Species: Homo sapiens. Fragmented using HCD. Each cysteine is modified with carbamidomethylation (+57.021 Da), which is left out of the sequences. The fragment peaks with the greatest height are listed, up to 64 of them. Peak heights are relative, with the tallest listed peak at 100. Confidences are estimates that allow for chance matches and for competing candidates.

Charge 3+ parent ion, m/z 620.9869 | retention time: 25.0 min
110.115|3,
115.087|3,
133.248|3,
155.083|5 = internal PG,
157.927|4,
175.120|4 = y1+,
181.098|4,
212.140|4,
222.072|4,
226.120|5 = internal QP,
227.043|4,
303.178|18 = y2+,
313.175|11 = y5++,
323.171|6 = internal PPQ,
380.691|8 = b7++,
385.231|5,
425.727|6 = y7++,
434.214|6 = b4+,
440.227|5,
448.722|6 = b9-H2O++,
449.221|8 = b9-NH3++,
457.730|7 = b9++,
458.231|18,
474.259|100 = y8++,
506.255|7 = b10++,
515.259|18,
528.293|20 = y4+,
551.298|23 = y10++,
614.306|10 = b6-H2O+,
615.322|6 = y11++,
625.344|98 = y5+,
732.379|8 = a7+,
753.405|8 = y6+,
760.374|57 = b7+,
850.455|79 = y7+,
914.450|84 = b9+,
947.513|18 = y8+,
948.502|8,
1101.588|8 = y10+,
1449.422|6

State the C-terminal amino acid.
Arginine, R.

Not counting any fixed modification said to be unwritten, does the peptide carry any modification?
No reportable modification.

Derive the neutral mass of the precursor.
1859.939 Da, the result of (m/z minus 1.00728) times 3.

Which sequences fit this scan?
* GGYRPTQPGPPQPPQQR - 0.99